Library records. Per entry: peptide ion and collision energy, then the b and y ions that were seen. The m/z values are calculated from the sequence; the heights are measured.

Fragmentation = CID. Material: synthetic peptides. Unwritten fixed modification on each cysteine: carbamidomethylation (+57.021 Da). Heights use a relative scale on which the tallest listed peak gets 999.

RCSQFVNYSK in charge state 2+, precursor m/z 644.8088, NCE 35
mz=234.145; abundance=250; ann=y2
mz=317.139; abundance=30; ann=b2
mz=340.153; abundance=20; ann=b5^2+
mz=379.198; abundance=30; ann=y6^2+
mz=389.687; abundance=30; ann=b6^2+
mz=397.208; abundance=290; ann=y3
mz=404.171; abundance=30; ann=b3
mz=446.708; abundance=60; ann=b7^2+
mz=511.251; abundance=420; ann=y4
mz=528.240; abundance=320; ann=b8^2+
mz=532.230; abundance=210; ann=b4
mz=571.756; abundance=40; ann=b9^2+
mz=610.320; abundance=160; ann=y5
mz=679.298; abundance=430; ann=b5
mz=757.388; abundance=90; ann=y6
mz=778.366; abundance=989; ann=b6
mz=885.446; abundance=20; ann=y7
mz=892.409; abundance=999; ann=b7
mz=972.479; abundance=40; ann=y8
mz=1055.473; abundance=699; ann=b8
mz=1132.509; abundance=60; ann=y9
mz=1142.505; abundance=450; ann=b9

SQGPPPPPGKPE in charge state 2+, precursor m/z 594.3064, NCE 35
mz=216.098; abundance=180; ann=b2
mz=245.113; abundance=639; ann=y2
mz=273.119; abundance=80; ann=b3
mz=312.671; abundance=20; ann=y6^2+
mz=361.198; abundance=120; ann=y7^2+
mz=370.172; abundance=40; ann=b4
mz=373.208; abundance=30; ann=y3
mz=409.724; abundance=340; ann=y8^2+
mz=430.230; abundance=30; ann=y4
mz=458.250; abundance=939; ann=y9^2+
mz=467.225; abundance=100; ann=b5
mz=472.253; abundance=20; ann=b10^2+
mz=486.761; abundance=999; ann=y10^2+
mz=520.780; abundance=60; ann=b11^2+
mz=527.282; abundance=150; ann=y5
mz=550.790; abundance=30; ann=y11^2+
mz=564.278; abundance=50; ann=b6
mz=624.335; abundance=220; ann=y6
mz=661.330; abundance=50; ann=b7
mz=721.388; abundance=360; ann=y7
mz=758.383; abundance=10; ann=b8
mz=815.405; abundance=30; ann=b9
mz=818.441; abundance=410; ann=y8
mz=915.493; abundance=240; ann=y9
mz=943.500; abundance=829; ann=b10
mz=972.515; abundance=669; ann=y10

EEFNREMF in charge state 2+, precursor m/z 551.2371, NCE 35
mz=166.086; abundance=999; ann=y1
mz=259.092; abundance=222; ann=b2
mz=297.127; abundance=666; ann=y2
mz=348.660; abundance=37; ann=y5^2+
mz=403.177; abundance=37; ann=b6^2+
mz=406.161; abundance=74; ann=b3
mz=422.195; abundance=444; ann=y6^2+
mz=426.169; abundance=222; ann=y3
mz=468.698; abundance=814; ann=b7^2+
mz=486.716; abundance=222; ann=y7^2+
mz=520.204; abundance=148; ann=b4
mz=582.270; abundance=444; ann=y4
mz=676.305; abundance=148; ann=b5
mz=696.313; abundance=481; ann=y5
mz=805.348; abundance=370; ann=b6
mz=843.382; abundance=666; ann=y6
mz=936.388; abundance=814; ann=b7

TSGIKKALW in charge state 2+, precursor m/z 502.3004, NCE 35
mz=189.087; abundance=210; ann=b2
mz=205.097; abundance=549; ann=y1
mz=246.108; abundance=90; ann=b3
mz=318.181; abundance=170; ann=y2
mz=323.208; abundance=30; ann=y5^2+
mz=359.193; abundance=100; ann=b4
mz=379.750; abundance=30; ann=y6^2+
mz=389.218; abundance=20; ann=y3
mz=400.255; abundance=190; ann=b8^2+
mz=408.261; abundance=919; ann=y7^2+
mz=451.777; abundance=719; ann=y8^2+
mz=487.287; abundance=60; ann=b5
mz=517.313; abundance=160; ann=y4
mz=615.382; abundance=110; ann=b6
mz=645.408; abundance=549; ann=y5
mz=686.420; abundance=180; ann=b7
mz=758.492; abundance=80; ann=y6
mz=799.504; abundance=999; ann=b8
mz=815.514; abundance=360; ann=y7
mz=902.546; abundance=30; ann=y8

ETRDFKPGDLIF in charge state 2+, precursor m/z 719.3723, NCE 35
mz=279.170; abundance=10; ann=y2
mz=387.199; abundance=60; ann=b3
mz=389.198; abundance=10; ann=b6^2+
mz=437.725; abundance=10; ann=b7^2+
mz=466.235; abundance=50; ann=b8^2+
mz=468.763; abundance=90; ann=y8^2+
mz=502.226; abundance=400; ann=b4
mz=507.281; abundance=20; ann=y4
mz=523.749; abundance=240; ann=b9^2+
mz=564.303; abundance=20; ann=y5
mz=580.291; abundance=240; ann=b10^2+
mz=604.327; abundance=30; ann=y10^2+
mz=636.833; abundance=609; ann=b11^2+
mz=649.294; abundance=370; ann=b5
mz=654.851; abundance=60; ann=y11^2+
mz=661.356; abundance=420; ann=y6
mz=777.389; abundance=999; ann=b6
mz=789.451; abundance=40; ann=y7
mz=874.442; abundance=20; ann=b7
mz=931.463; abundance=50; ann=b8
mz=936.519; abundance=200; ann=y8
mz=1046.490; abundance=170; ann=b9
mz=1051.546; abundance=20; ann=y9
mz=1159.574; abundance=40; ann=b10